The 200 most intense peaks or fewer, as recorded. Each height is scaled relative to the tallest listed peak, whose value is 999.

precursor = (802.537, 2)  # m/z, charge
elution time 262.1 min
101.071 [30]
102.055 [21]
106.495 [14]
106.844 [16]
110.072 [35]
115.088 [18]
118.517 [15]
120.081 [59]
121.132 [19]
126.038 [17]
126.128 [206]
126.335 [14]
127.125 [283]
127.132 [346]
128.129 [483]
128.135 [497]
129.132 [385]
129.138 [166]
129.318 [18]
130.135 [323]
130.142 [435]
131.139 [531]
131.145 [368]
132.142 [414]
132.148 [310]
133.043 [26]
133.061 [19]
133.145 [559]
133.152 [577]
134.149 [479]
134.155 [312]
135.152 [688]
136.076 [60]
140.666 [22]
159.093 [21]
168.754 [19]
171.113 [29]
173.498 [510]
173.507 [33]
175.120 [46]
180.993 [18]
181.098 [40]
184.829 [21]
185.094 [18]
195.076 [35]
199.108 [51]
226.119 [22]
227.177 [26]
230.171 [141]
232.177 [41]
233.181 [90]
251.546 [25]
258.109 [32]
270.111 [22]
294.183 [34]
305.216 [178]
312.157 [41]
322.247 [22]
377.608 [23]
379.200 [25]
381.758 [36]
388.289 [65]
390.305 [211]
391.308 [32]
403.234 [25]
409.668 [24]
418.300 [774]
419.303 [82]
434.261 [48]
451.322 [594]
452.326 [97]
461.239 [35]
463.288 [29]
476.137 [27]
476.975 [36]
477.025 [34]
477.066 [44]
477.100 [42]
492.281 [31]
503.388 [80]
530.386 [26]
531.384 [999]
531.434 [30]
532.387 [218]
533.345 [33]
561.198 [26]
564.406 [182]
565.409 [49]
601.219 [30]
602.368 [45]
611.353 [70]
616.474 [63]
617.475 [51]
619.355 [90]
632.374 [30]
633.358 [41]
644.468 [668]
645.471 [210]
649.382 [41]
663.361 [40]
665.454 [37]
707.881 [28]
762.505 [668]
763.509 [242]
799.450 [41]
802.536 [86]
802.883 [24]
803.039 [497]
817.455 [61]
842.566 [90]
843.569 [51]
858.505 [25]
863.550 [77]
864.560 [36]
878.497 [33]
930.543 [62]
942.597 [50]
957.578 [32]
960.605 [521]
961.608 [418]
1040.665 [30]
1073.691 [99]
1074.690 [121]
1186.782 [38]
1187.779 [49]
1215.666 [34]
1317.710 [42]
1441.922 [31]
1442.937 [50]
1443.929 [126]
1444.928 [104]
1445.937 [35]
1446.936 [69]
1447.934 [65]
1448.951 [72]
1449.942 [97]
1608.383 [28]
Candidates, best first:
1. [TMTpro]-LLLPTPTIK[TMTpro]: 0.99
Elemental formula: C64[13C]14H136N12[15N]4O18 | Monoisotopic mass: 1603.0570 Da | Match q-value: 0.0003 | Species: Mus musculus | Measured neutral mass: 1603.059 Da | Order not shown by the fragments: none
Peak identities: 126.128 (reporter ion), 127.125 (reporter ion), 127.132 (reporter ion), 128.129 (reporter ion), 128.135 (reporter ion), 129.132 (reporter ion), 129.138 (reporter ion), 130.135 (reporter ion), 130.142 (reporter ion), 131.139 (reporter ion), 131.145 (reporter ion), 132.142 (reporter ion), 132.148 (reporter ion), 133.145 (reporter ion), 133.152 (reporter ion), 134.149 (reporter ion), 134.155 (reporter ion), 135.152 (reporter ion), 171.113 (internal PT-CO), 181.098 (internal PT-H2O), 199.108 (internal PT), 227.177 (internal LL), 305.216 (intact tag), 381.758 (y4++), 390.305 (a1), 391.308 (a1 isotope), 418.300 (b1), 419.303 (b1 isotope), 451.322 (y1), 452.326 (y1 isotope), 503.388 (a2), 531.384 (b2), 532.387 (b2 isotope), 564.406 (y2), 565.409 (y2 isotope), 616.474 (a3), 617.475 (a3 isotope), 644.468 (b3), 645.471 (b3 isotope), 665.454 (y3), 762.505 (y4), 763.509 (y4 isotope), 802.536 (precursor++), 842.566 (b5), 843.569 (b5 isotope), 863.550 (y5), 864.560 (y5 isotope), 942.597 (y6-H2O), 960.605 (y6), 961.608 (y6 isotope), 1040.665 (b7), 1073.691 (y7), 1074.690 (y7 isotope), 1186.782 (y8), 1187.779 (y8 isotope)

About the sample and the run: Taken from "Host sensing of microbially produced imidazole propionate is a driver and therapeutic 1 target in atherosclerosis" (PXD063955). The sample under study is from Mus musculus. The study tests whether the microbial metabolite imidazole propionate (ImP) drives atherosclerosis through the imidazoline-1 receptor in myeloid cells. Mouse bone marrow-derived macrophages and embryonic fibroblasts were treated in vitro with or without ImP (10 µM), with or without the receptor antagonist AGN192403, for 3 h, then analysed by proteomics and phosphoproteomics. Peptides were generated by digestion with trypsin. Note that the data were acquired on Orbitrap Fusion with HCD fragmentation.